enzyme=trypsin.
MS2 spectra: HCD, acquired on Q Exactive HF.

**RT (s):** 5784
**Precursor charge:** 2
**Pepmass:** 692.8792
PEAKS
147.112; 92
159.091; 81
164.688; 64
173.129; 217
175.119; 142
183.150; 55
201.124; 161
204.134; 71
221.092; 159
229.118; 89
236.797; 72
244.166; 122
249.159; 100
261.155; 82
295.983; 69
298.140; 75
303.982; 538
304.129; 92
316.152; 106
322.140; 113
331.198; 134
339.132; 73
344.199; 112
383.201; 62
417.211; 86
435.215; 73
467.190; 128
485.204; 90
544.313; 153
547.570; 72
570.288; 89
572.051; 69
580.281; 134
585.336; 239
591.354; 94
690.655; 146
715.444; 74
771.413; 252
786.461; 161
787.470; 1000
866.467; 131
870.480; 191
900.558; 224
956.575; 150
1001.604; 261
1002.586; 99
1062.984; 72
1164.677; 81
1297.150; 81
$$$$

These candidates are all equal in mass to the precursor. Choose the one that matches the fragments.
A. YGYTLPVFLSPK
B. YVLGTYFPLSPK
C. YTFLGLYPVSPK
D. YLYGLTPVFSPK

Answer: A
The matched b and y ions number 10 for A, 3 for B, 3 for C and 3 for D.

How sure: confident
Annotated peaks: 147.11 [y1], 244.17 [y2], 331.20 [y3], 591.35 [y5], 787.47 [y7], 900.56 [y8], 1001.60 [y9], 1164.68 [y10], 221.09 [b2], 485.20 [b4], 467.19 [b4-H2O], 580.28 [b5-H2O], 304.13 [GYT-H2O internal], 322.14 [GYT internal], 344.20 [PVF internal], 544.31 [PVFLS internal]